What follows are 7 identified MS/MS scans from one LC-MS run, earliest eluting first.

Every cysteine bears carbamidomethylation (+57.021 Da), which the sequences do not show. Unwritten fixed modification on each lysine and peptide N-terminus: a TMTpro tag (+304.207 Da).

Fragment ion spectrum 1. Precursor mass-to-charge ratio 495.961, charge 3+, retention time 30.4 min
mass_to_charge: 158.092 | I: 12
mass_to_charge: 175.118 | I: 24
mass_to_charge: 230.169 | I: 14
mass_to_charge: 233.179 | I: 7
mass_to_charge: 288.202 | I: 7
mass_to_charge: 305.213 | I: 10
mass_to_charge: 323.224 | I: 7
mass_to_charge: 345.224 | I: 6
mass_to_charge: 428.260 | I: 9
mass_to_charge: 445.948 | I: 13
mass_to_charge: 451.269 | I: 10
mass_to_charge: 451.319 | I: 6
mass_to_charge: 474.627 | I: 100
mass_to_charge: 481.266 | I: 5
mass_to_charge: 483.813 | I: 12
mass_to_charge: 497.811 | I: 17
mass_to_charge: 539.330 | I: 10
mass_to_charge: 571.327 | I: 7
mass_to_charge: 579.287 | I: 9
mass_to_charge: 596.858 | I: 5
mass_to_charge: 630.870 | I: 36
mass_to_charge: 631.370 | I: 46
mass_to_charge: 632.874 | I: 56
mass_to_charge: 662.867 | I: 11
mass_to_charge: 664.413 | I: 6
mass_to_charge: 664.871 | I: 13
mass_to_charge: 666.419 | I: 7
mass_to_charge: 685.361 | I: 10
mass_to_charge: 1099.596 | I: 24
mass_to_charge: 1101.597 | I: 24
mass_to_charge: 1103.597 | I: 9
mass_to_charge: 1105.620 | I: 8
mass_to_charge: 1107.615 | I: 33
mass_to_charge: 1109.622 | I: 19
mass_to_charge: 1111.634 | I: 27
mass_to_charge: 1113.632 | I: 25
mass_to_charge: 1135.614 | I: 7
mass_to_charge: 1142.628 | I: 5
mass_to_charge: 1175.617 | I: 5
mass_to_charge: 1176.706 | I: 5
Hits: {"KAGEM(+15.99)LGR": "90%"}
Share of listed intensity explained: 29% | Cleavages seen: 3 of 7 | Taxon: Homo sapiens | Order not fixed by the main ion series: K1-E4, L6-G7
Ions assigned:
mass_to_charge: 158.092 | I: 12 | annotation: y_1-17
mass_to_charge: 175.118 | I: 24 | annotation: y_1
mass_to_charge: 230.169 | I: 14 | annotation: n/a
mass_to_charge: 233.179 | I: 7 | annotation: n/a
mass_to_charge: 288.202 | I: 7 | annotation: n/a
mass_to_charge: 305.213 | I: 10 | annotation: tag ion
mass_to_charge: 323.224 | I: 7 | annotation: n/a
mass_to_charge: 345.224 | I: 6 | annotation: y_3
mass_to_charge: 428.260 | I: 9 | annotation: y_4-64
mass_to_charge: 445.948 | I: 13 | annotation: n/a
mass_to_charge: 451.269 | I: 10 | annotation: n/a
mass_to_charge: 451.319 | I: 6 | annotation: n/a
mass_to_charge: 474.627 | I: 100 | annotation: p-64^3+
mass_to_charge: 481.266 | I: 5 | annotation: n/a
mass_to_charge: 483.813 | I: 12 | annotation: n/a
mass_to_charge: 497.811 | I: 17 | annotation: b_4^2+
mass_to_charge: 539.330 | I: 10 | annotation: n/a
mass_to_charge: 571.327 | I: 7 | annotation: b_5^2+
mass_to_charge: 579.287 | I: 9 | annotation: n/a
mass_to_charge: 596.858 | I: 5 | annotation: n/a
mass_to_charge: 630.870 | I: 36 | annotation: n/a
mass_to_charge: 631.370 | I: 46 | annotation: n/a
mass_to_charge: 632.874 | I: 56 | annotation: n/a
mass_to_charge: 662.867 | I: 11 | annotation: n/a
mass_to_charge: 664.413 | I: 6 | annotation: n/a
mass_to_charge: 664.871 | I: 13 | annotation: n/a
mass_to_charge: 666.419 | I: 7 | annotation: n/a
mass_to_charge: 685.361 | I: 10 | annotation: y_7-64
mass_to_charge: 1099.596 | I: 24 | annotation: n/a
mass_to_charge: 1101.597 | I: 24 | annotation: n/a
mass_to_charge: 1103.597 | I: 9 | annotation: n/a
mass_to_charge: 1105.620 | I: 8 | annotation: n/a
mass_to_charge: 1107.615 | I: 33 | annotation: n/a
mass_to_charge: 1109.622 | I: 19 | annotation: n/a
mass_to_charge: 1111.634 | I: 27 | annotation: n/a
mass_to_charge: 1113.632 | I: 25 | annotation: n/a
mass_to_charge: 1135.614 | I: 7 | annotation: n/a
mass_to_charge: 1142.628 | I: 5 | annotation: n/a
mass_to_charge: 1175.617 | I: 5 | annotation: n/a
mass_to_charge: 1176.706 | I: 5 | annotation: n/a

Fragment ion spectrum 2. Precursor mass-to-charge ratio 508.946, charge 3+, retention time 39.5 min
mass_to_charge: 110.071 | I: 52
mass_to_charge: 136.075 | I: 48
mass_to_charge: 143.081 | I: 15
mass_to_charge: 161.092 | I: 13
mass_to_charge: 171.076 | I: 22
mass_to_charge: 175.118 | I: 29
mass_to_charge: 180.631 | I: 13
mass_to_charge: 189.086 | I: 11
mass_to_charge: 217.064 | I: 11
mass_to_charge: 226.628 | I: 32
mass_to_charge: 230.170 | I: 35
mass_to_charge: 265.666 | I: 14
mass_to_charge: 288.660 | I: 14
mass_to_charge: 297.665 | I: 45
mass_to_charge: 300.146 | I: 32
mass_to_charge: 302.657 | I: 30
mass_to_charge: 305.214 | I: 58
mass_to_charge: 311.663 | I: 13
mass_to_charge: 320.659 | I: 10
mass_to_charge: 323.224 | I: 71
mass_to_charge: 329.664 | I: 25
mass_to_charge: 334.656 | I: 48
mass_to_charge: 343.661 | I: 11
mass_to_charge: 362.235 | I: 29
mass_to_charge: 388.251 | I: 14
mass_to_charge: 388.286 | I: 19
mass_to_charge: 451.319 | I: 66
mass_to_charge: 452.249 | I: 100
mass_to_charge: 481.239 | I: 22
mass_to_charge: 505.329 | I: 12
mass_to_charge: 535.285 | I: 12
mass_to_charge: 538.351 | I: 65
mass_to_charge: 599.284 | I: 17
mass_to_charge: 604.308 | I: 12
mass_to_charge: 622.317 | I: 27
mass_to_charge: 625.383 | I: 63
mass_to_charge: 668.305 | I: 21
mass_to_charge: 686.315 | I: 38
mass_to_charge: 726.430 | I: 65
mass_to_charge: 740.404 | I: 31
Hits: {"M(+15.99)M(+15.99)SLTSSK": "99%"}
Share of listed intensity explained: 42% | Cleavages seen: 7 of 7 | Taxon: Homo sapiens | Order not fixed by the main ion series: none
Ions assigned:
mass_to_charge: 110.071 | I: 52 | annotation: n/a
mass_to_charge: 136.075 | I: 48 | annotation: n/a
mass_to_charge: 143.081 | I: 15 | annotation: n/a
mass_to_charge: 161.092 | I: 13 | annotation: n/a
mass_to_charge: 171.076 | I: 22 | annotation: n/a
mass_to_charge: 175.118 | I: 29 | annotation: n/a
mass_to_charge: 180.631 | I: 13 | annotation: n/a
mass_to_charge: 189.086 | I: 11 | annotation: n/a
mass_to_charge: 217.064 | I: 11 | annotation: n/a
mass_to_charge: 226.628 | I: 32 | annotation: n/a
mass_to_charge: 230.170 | I: 35 | annotation: n/a
mass_to_charge: 265.666 | I: 14 | annotation: n/a
mass_to_charge: 288.660 | I: 14 | annotation: n/a
mass_to_charge: 297.665 | I: 45 | annotation: n/a
mass_to_charge: 300.146 | I: 32 | annotation: n/a
mass_to_charge: 302.657 | I: 30 | annotation: n/a
mass_to_charge: 305.214 | I: 58 | annotation: tag ion
mass_to_charge: 311.663 | I: 13 | annotation: n/a
mass_to_charge: 320.659 | I: 10 | annotation: n/a
mass_to_charge: 323.224 | I: 71 | annotation: n/a
mass_to_charge: 329.664 | I: 25 | annotation: n/a
mass_to_charge: 334.656 | I: 48 | annotation: n/a
mass_to_charge: 343.661 | I: 11 | annotation: n/a
mass_to_charge: 362.235 | I: 29 | annotation: n/a
mass_to_charge: 388.251 | I: 14 | annotation: n/a
mass_to_charge: 388.286 | I: 19 | annotation: n/a
mass_to_charge: 451.319 | I: 66 | annotation: y_1
mass_to_charge: 452.249 | I: 100 | annotation: b_1
mass_to_charge: 481.239 | I: 22 | annotation: n/a
mass_to_charge: 505.329 | I: 12 | annotation: n/a
mass_to_charge: 535.285 | I: 12 | annotation: b_2-64
mass_to_charge: 538.351 | I: 65 | annotation: y_2
mass_to_charge: 599.284 | I: 17 | annotation: b_2
mass_to_charge: 604.308 | I: 12 | annotation: n/a
mass_to_charge: 622.317 | I: 27 | annotation: b_3-64
mass_to_charge: 625.383 | I: 63 | annotation: y_3
mass_to_charge: 668.305 | I: 21 | annotation: b_3-18
mass_to_charge: 686.315 | I: 38 | annotation: b_3
mass_to_charge: 726.430 | I: 65 | annotation: y_4
mass_to_charge: 740.404 | I: 31 | annotation: n/a

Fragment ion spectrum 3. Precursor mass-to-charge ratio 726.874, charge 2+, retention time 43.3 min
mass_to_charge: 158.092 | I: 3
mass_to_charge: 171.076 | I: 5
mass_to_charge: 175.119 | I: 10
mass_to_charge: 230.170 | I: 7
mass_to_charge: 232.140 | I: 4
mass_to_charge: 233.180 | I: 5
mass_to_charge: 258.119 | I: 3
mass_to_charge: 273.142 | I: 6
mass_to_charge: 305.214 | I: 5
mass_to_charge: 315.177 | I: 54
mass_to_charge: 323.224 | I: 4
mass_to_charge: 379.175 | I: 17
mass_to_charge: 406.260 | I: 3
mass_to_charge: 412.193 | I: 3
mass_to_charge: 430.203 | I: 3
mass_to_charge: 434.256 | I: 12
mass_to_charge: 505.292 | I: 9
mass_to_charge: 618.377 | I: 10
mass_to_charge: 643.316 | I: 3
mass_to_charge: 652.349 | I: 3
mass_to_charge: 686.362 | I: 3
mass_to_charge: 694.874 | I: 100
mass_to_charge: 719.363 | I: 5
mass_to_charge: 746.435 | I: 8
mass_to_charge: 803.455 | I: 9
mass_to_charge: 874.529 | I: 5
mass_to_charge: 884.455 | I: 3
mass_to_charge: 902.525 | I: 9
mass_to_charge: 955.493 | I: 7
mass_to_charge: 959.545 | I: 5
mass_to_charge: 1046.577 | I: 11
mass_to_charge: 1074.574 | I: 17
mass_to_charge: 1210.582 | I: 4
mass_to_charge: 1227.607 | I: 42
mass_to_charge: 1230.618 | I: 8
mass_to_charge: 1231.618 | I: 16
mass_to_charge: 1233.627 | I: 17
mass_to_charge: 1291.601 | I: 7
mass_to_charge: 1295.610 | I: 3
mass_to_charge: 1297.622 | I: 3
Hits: {"EALQGVGDM(+15.99)GR": "99%"}
Share of listed intensity explained: 68% | Cleavages seen: 10 of 10 | Taxon: Homo sapiens | Order not fixed by the main ion series: none
Ions assigned:
mass_to_charge: 158.092 | I: 3 | annotation: y_1-17
mass_to_charge: 171.076 | I: 5 | annotation: n/a
mass_to_charge: 175.119 | I: 10 | annotation: y_1
mass_to_charge: 230.170 | I: 7 | annotation: n/a
mass_to_charge: 232.140 | I: 4 | annotation: y_2
mass_to_charge: 233.180 | I: 5 | annotation: n/a
mass_to_charge: 258.119 | I: 3 | annotation: n/a
mass_to_charge: 273.142 | I: 6 | annotation: n/a
mass_to_charge: 305.214 | I: 5 | annotation: tag ion
mass_to_charge: 315.177 | I: 54 | annotation: y_3-64
mass_to_charge: 323.224 | I: 4 | annotation: n/a
mass_to_charge: 379.175 | I: 17 | annotation: y_3
mass_to_charge: 406.260 | I: 3 | annotation: a_1
mass_to_charge: 412.193 | I: 3 | annotation: n/a
mass_to_charge: 430.203 | I: 3 | annotation: y_4-64
mass_to_charge: 434.256 | I: 12 | annotation: b_1
mass_to_charge: 505.292 | I: 9 | annotation: b_2
mass_to_charge: 618.377 | I: 10 | annotation: b_3
mass_to_charge: 643.316 | I: 3 | annotation: y_7-64
mass_to_charge: 652.349 | I: 3 | annotation: n/a
mass_to_charge: 686.362 | I: 3 | annotation: n/a
mass_to_charge: 694.874 | I: 100 | annotation: p-64^2+
mass_to_charge: 719.363 | I: 5 | annotation: n/a
mass_to_charge: 746.435 | I: 8 | annotation: b_4
mass_to_charge: 803.455 | I: 9 | annotation: b_5
mass_to_charge: 874.529 | I: 5 | annotation: a_6
mass_to_charge: 884.455 | I: 3 | annotation: y_9-64
mass_to_charge: 902.525 | I: 9 | annotation: b_6
mass_to_charge: 955.493 | I: 7 | annotation: y_10-64
mass_to_charge: 959.545 | I: 5 | annotation: b_7
mass_to_charge: 1046.577 | I: 11 | annotation: a_8
mass_to_charge: 1074.574 | I: 17 | annotation: b_8
mass_to_charge: 1210.582 | I: 4 | annotation: n/a
mass_to_charge: 1227.607 | I: 42 | annotation: n/a
mass_to_charge: 1230.618 | I: 8 | annotation: n/a
mass_to_charge: 1231.618 | I: 16 | annotation: n/a
mass_to_charge: 1233.627 | I: 17 | annotation: n/a
mass_to_charge: 1291.601 | I: 7 | annotation: n/a
mass_to_charge: 1295.610 | I: 3 | annotation: n/a
mass_to_charge: 1297.622 | I: 3 | annotation: n/a

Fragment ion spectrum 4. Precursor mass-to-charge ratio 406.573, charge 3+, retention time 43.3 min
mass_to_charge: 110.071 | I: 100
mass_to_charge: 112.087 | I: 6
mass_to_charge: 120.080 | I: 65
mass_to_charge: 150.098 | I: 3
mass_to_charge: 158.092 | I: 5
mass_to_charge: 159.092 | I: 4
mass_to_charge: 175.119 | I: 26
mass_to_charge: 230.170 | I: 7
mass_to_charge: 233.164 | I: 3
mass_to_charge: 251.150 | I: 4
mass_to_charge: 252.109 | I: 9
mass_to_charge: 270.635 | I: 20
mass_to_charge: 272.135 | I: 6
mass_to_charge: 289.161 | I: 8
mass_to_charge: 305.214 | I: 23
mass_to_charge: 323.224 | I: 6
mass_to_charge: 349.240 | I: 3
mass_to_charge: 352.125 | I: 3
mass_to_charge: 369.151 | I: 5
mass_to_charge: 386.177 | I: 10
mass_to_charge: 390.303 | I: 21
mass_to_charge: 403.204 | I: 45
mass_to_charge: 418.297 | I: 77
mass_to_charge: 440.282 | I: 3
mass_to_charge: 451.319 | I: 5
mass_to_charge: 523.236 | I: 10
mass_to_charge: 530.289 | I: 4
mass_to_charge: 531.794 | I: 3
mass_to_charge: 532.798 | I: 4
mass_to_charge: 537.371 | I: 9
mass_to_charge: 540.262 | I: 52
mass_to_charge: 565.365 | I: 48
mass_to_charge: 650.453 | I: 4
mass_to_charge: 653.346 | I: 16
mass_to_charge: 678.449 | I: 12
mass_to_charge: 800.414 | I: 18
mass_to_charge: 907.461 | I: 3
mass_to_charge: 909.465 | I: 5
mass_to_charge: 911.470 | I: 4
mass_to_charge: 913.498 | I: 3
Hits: {"LFLHNNR": "99%"}
Share of listed intensity explained: 90% | Cleavages seen: 6 of 6 | Taxon: Homo sapiens | Order not fixed by the main ion series: none
Ions assigned:
mass_to_charge: 110.071 | I: 100 | annotation: imm H
mass_to_charge: 112.087 | I: 6 | annotation: imm R-17
mass_to_charge: 120.080 | I: 65 | annotation: imm F
mass_to_charge: 150.098 | I: 3 | annotation: n/a
mass_to_charge: 158.092 | I: 5 | annotation: y_1-17
mass_to_charge: 159.092 | I: 4 | annotation: n/a
mass_to_charge: 175.119 | I: 26 | annotation: y_1
mass_to_charge: 230.170 | I: 7 | annotation: n/a
mass_to_charge: 233.164 | I: 3 | annotation: n/a
mass_to_charge: 251.150 | I: 4 | annotation: internal LH
mass_to_charge: 252.109 | I: 9 | annotation: internal HN
mass_to_charge: 270.635 | I: 20 | annotation: y_4^2+
mass_to_charge: 272.135 | I: 6 | annotation: y_2-17
mass_to_charge: 289.161 | I: 8 | annotation: y_2
mass_to_charge: 305.214 | I: 23 | annotation: tag ion
mass_to_charge: 323.224 | I: 6 | annotation: n/a
mass_to_charge: 349.240 | I: 3 | annotation: n/a
mass_to_charge: 352.125 | I: 3 | annotation: n/a
mass_to_charge: 369.151 | I: 5 | annotation: n/a
mass_to_charge: 386.177 | I: 10 | annotation: y_3-17
mass_to_charge: 390.303 | I: 21 | annotation: a_1
mass_to_charge: 403.204 | I: 45 | annotation: y_3
mass_to_charge: 418.297 | I: 77 | annotation: b_1
mass_to_charge: 440.282 | I: 3 | annotation: n/a
mass_to_charge: 451.319 | I: 5 | annotation: n/a
mass_to_charge: 523.236 | I: 10 | annotation: y_4-17
mass_to_charge: 530.289 | I: 4 | annotation: n/a
mass_to_charge: 531.794 | I: 3 | annotation: n/a
mass_to_charge: 532.798 | I: 4 | annotation: n/a
mass_to_charge: 537.371 | I: 9 | annotation: a_2
mass_to_charge: 540.262 | I: 52 | annotation: y_4
mass_to_charge: 565.365 | I: 48 | annotation: b_2
mass_to_charge: 650.453 | I: 4 | annotation: a_3
mass_to_charge: 653.346 | I: 16 | annotation: y_5
mass_to_charge: 678.449 | I: 12 | annotation: b_3
mass_to_charge: 800.414 | I: 18 | annotation: y_6
mass_to_charge: 907.461 | I: 3 | annotation: n/a
mass_to_charge: 909.465 | I: 5 | annotation: n/a
mass_to_charge: 911.470 | I: 4 | annotation: n/a
mass_to_charge: 913.498 | I: 3 | annotation: n/a

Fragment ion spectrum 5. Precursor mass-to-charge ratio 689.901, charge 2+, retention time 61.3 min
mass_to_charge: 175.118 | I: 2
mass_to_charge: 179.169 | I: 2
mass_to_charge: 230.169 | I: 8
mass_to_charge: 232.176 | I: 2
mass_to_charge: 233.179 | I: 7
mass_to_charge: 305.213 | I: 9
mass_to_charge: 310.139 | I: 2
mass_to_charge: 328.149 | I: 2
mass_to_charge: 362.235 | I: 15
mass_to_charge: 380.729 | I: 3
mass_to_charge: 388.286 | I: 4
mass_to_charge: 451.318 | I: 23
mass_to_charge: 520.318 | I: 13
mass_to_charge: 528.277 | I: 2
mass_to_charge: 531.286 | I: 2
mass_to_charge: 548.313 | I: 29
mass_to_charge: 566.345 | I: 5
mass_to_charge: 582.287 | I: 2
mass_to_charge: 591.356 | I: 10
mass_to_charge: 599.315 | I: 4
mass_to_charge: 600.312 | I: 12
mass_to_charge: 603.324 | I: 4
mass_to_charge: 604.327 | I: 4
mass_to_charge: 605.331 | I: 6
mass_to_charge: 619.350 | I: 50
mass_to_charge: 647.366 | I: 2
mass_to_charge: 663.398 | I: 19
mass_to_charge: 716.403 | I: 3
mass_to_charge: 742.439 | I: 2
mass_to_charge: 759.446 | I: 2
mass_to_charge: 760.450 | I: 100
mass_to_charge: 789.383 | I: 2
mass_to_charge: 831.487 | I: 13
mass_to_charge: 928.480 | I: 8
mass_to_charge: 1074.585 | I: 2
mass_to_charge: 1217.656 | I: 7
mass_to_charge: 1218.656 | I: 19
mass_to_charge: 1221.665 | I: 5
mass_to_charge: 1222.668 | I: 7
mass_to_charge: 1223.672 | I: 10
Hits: {"GWAPPDK": "99%"}
Share of listed intensity explained: 72% | Cleavages seen: 6 of 6 | Taxon: Homo sapiens | Order not fixed by the main ion series: none
Ions assigned:
mass_to_charge: 175.118 | I: 2 | annotation: n/a
mass_to_charge: 179.169 | I: 2 | annotation: n/a
mass_to_charge: 230.169 | I: 8 | annotation: n/a
mass_to_charge: 232.176 | I: 2 | annotation: n/a
mass_to_charge: 233.179 | I: 7 | annotation: n/a
mass_to_charge: 305.213 | I: 9 | annotation: tag ion
mass_to_charge: 310.139 | I: 2 | annotation: internal PPD
mass_to_charge: 328.149 | I: 2 | annotation: n/a
mass_to_charge: 362.235 | I: 15 | annotation: b_1
mass_to_charge: 380.729 | I: 3 | annotation: y_4^2+
mass_to_charge: 388.286 | I: 4 | annotation: n/a
mass_to_charge: 451.318 | I: 23 | annotation: y_1
mass_to_charge: 520.318 | I: 13 | annotation: a_2
mass_to_charge: 528.277 | I: 2 | annotation: n/a
mass_to_charge: 531.286 | I: 2 | annotation: n/a
mass_to_charge: 548.313 | I: 29 | annotation: b_2
mass_to_charge: 566.345 | I: 5 | annotation: y_2
mass_to_charge: 582.287 | I: 2 | annotation: n/a
mass_to_charge: 591.356 | I: 10 | annotation: a_3
mass_to_charge: 599.315 | I: 4 | annotation: n/a
mass_to_charge: 600.312 | I: 12 | annotation: n/a
mass_to_charge: 603.324 | I: 4 | annotation: n/a
mass_to_charge: 604.327 | I: 4 | annotation: n/a
mass_to_charge: 605.331 | I: 6 | annotation: n/a
mass_to_charge: 619.350 | I: 50 | annotation: b_3
mass_to_charge: 647.366 | I: 2 | annotation: n/a
mass_to_charge: 663.398 | I: 19 | annotation: y_3
mass_to_charge: 716.403 | I: 3 | annotation: b_4
mass_to_charge: 742.439 | I: 2 | annotation: y_4-18
mass_to_charge: 759.446 | I: 2 | annotation: n/a
mass_to_charge: 760.450 | I: 100 | annotation: y_4
mass_to_charge: 789.383 | I: 2 | annotation: n/a
mass_to_charge: 831.487 | I: 13 | annotation: y_5
mass_to_charge: 928.480 | I: 8 | annotation: b_6
mass_to_charge: 1074.585 | I: 2 | annotation: n/a
mass_to_charge: 1217.656 | I: 7 | annotation: n/a
mass_to_charge: 1218.656 | I: 19 | annotation: n/a
mass_to_charge: 1221.665 | I: 5 | annotation: n/a
mass_to_charge: 1222.668 | I: 7 | annotation: n/a
mass_to_charge: 1223.672 | I: 10 | annotation: n/a

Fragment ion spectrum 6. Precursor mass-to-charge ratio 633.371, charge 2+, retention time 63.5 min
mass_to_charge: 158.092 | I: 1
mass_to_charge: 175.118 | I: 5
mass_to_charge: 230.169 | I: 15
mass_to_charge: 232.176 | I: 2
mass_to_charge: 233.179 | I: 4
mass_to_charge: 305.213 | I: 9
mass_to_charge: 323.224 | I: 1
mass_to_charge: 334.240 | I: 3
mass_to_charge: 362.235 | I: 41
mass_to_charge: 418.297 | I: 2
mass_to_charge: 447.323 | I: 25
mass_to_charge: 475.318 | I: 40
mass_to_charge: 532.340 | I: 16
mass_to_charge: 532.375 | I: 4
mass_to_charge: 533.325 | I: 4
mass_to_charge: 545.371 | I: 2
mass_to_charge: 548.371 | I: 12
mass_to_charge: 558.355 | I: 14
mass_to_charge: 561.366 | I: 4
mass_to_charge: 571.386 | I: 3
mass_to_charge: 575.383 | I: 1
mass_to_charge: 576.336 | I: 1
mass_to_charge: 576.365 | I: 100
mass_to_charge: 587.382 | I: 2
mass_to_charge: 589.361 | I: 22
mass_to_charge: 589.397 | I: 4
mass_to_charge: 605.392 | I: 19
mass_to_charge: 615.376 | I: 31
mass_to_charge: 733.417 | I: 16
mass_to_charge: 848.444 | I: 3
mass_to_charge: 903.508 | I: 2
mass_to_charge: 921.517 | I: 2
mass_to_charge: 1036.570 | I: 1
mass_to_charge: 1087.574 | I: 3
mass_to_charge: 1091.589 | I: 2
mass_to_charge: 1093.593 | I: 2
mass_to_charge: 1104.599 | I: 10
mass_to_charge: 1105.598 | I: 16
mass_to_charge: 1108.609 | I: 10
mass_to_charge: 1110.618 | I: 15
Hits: {"LDVTTSIGR": "90%"}
Share of listed intensity explained: 10% | Cleavages seen: 4 of 8 | Taxon: Homo sapiens | Order not fixed by the main ion series: V3-S6, I7-G8
Ions assigned:
mass_to_charge: 158.092 | I: 1 | annotation: y_1-17
mass_to_charge: 175.118 | I: 5 | annotation: y_1
mass_to_charge: 230.169 | I: 15 | annotation: n/a
mass_to_charge: 232.176 | I: 2 | annotation: n/a
mass_to_charge: 233.179 | I: 4 | annotation: n/a
mass_to_charge: 305.213 | I: 9 | annotation: tag ion
mass_to_charge: 323.224 | I: 1 | annotation: n/a
mass_to_charge: 334.240 | I: 3 | annotation: n/a
mass_to_charge: 362.235 | I: 41 | annotation: n/a
mass_to_charge: 418.297 | I: 2 | annotation: b_1
mass_to_charge: 447.323 | I: 25 | annotation: n/a
mass_to_charge: 475.318 | I: 40 | annotation: n/a
mass_to_charge: 532.340 | I: 16 | annotation: n/a
mass_to_charge: 532.375 | I: 4 | annotation: n/a
mass_to_charge: 533.325 | I: 4 | annotation: b_2
mass_to_charge: 545.371 | I: 2 | annotation: n/a
mass_to_charge: 548.371 | I: 12 | annotation: n/a
mass_to_charge: 558.355 | I: 14 | annotation: n/a
mass_to_charge: 561.366 | I: 4 | annotation: n/a
mass_to_charge: 571.386 | I: 3 | annotation: n/a
mass_to_charge: 575.383 | I: 1 | annotation: n/a
mass_to_charge: 576.336 | I: 1 | annotation: n/a
mass_to_charge: 576.365 | I: 100 | annotation: n/a
mass_to_charge: 587.382 | I: 2 | annotation: n/a
mass_to_charge: 589.361 | I: 22 | annotation: n/a
mass_to_charge: 589.397 | I: 4 | annotation: n/a
mass_to_charge: 605.392 | I: 19 | annotation: n/a
mass_to_charge: 615.376 | I: 31 | annotation: n/a
mass_to_charge: 733.417 | I: 16 | annotation: y_7
mass_to_charge: 848.444 | I: 3 | annotation: y_8
mass_to_charge: 903.508 | I: 2 | annotation: b_6-18
mass_to_charge: 921.517 | I: 2 | annotation: b_6
mass_to_charge: 1036.570 | I: 1 | annotation: n/a
mass_to_charge: 1087.574 | I: 3 | annotation: n/a
mass_to_charge: 1091.589 | I: 2 | annotation: n/a
mass_to_charge: 1093.593 | I: 2 | annotation: n/a
mass_to_charge: 1104.599 | I: 10 | annotation: n/a
mass_to_charge: 1105.598 | I: 16 | annotation: n/a
mass_to_charge: 1108.609 | I: 10 | annotation: n/a
mass_to_charge: 1110.618 | I: 15 | annotation: n/a

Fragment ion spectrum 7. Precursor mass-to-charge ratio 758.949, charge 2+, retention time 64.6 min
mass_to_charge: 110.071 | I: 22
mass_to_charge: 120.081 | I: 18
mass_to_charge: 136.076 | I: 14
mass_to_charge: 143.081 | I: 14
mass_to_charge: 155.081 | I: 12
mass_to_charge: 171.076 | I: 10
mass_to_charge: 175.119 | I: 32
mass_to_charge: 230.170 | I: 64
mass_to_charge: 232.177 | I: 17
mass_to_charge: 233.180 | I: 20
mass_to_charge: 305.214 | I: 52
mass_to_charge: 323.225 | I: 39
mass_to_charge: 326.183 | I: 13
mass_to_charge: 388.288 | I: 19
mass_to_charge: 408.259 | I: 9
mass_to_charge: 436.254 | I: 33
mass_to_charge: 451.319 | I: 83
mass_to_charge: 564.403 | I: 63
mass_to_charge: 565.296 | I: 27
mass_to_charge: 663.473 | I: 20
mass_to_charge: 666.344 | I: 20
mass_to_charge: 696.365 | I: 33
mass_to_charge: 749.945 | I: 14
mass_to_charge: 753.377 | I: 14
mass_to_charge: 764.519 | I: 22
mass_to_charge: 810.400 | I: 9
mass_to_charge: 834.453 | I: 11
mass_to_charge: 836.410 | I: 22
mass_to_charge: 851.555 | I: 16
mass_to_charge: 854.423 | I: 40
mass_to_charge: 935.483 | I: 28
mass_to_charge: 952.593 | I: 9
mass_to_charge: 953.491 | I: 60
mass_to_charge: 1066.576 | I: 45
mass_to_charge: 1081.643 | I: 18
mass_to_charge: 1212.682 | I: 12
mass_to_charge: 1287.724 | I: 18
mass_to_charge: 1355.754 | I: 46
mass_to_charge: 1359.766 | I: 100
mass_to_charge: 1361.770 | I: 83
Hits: {"METSTVLK": "99%"}
Share of listed intensity explained: 49% | Cleavages seen: 7 of 7 | Taxon: Homo sapiens | Order not fixed by the main ion series: none
Ions assigned:
mass_to_charge: 110.071 | I: 22 | annotation: n/a
mass_to_charge: 120.081 | I: 18 | annotation: n/a
mass_to_charge: 136.076 | I: 14 | annotation: n/a
mass_to_charge: 143.081 | I: 14 | annotation: n/a
mass_to_charge: 155.081 | I: 12 | annotation: n/a
mass_to_charge: 171.076 | I: 10 | annotation: n/a
mass_to_charge: 175.119 | I: 32 | annotation: n/a
mass_to_charge: 230.170 | I: 64 | annotation: n/a
mass_to_charge: 232.177 | I: 17 | annotation: n/a
mass_to_charge: 233.180 | I: 20 | annotation: n/a
mass_to_charge: 305.214 | I: 52 | annotation: tag ion
mass_to_charge: 323.225 | I: 39 | annotation: n/a
mass_to_charge: 326.183 | I: 13 | annotation: n/a
mass_to_charge: 388.288 | I: 19 | annotation: n/a
mass_to_charge: 408.259 | I: 9 | annotation: a_1
mass_to_charge: 436.254 | I: 33 | annotation: b_1
mass_to_charge: 451.319 | I: 83 | annotation: y_1
mass_to_charge: 564.403 | I: 63 | annotation: y_2
mass_to_charge: 565.296 | I: 27 | annotation: b_2
mass_to_charge: 663.473 | I: 20 | annotation: y_3
mass_to_charge: 666.344 | I: 20 | annotation: b_3
mass_to_charge: 696.365 | I: 33 | annotation: n/a
mass_to_charge: 749.945 | I: 14 | annotation: p-18^2+
mass_to_charge: 753.377 | I: 14 | annotation: b_4
mass_to_charge: 764.519 | I: 22 | annotation: y_4
mass_to_charge: 810.400 | I: 9 | annotation: n/a
mass_to_charge: 834.453 | I: 11 | annotation: n/a
mass_to_charge: 836.410 | I: 22 | annotation: b_5-18
mass_to_charge: 851.555 | I: 16 | annotation: y_5
mass_to_charge: 854.423 | I: 40 | annotation: b_5
mass_to_charge: 935.483 | I: 28 | annotation: b_6-18
mass_to_charge: 952.593 | I: 9 | annotation: y_6
mass_to_charge: 953.491 | I: 60 | annotation: b_6
mass_to_charge: 1066.576 | I: 45 | annotation: b_7
mass_to_charge: 1081.643 | I: 18 | annotation: y_7
mass_to_charge: 1212.682 | I: 12 | annotation: n/a
mass_to_charge: 1287.724 | I: 18 | annotation: n/a
mass_to_charge: 1355.754 | I: 46 | annotation: n/a
mass_to_charge: 1359.766 | I: 100 | annotation: n/a
mass_to_charge: 1361.770 | I: 83 | annotation: n/a

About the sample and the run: Sample source (organism): Homo sapiens. The protease here was trypsin. Fragmentation was carried out by HCD, with Orbitrap Exploris 480 as the instrument.